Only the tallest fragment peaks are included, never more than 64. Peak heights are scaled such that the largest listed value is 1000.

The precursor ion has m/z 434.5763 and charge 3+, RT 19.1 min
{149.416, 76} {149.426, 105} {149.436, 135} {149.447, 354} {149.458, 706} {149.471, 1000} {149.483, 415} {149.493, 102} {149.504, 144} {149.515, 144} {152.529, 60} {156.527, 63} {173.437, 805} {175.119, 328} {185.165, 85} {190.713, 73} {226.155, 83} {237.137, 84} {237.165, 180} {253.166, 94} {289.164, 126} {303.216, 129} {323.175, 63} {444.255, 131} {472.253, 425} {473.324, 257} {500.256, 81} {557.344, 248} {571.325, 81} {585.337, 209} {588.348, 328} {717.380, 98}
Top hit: LRDSIEN[Deamidated]GIKR (very strong)
Bond coverage: 6 of 10; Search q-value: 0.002; Protein match: Coenzyme A disulfide reductase (CoA-disulfide reductase) (CoADR) (CD630_17970, Q187A7); Location: 142-152; Organism: Clostridioides difficile; Neutral mass: 1300.707 Da
Ion assignments:
  175.119 y1
  237.165 y4(2+)
  253.166 b2-NH3
  303.216 y2
  444.255 a4
  472.253 b4
  473.324 y4
  500.256 b9(2+)
  557.344 a5
  571.325 y5-NH3
  585.337 b5
  588.348 y5
  717.380 y6

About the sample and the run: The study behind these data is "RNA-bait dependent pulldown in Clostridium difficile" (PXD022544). Species sampled: Clostridioides difficile 630. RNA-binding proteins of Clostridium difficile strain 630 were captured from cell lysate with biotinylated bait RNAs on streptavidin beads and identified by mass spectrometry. Sample conditions: strain: 630; material: cell lysate; extract: RNA-bait pull-down eluate (streptavidin beads). Digestion enzyme: trypsin. These are HCD spectra acquired on Orbitrap Fusion.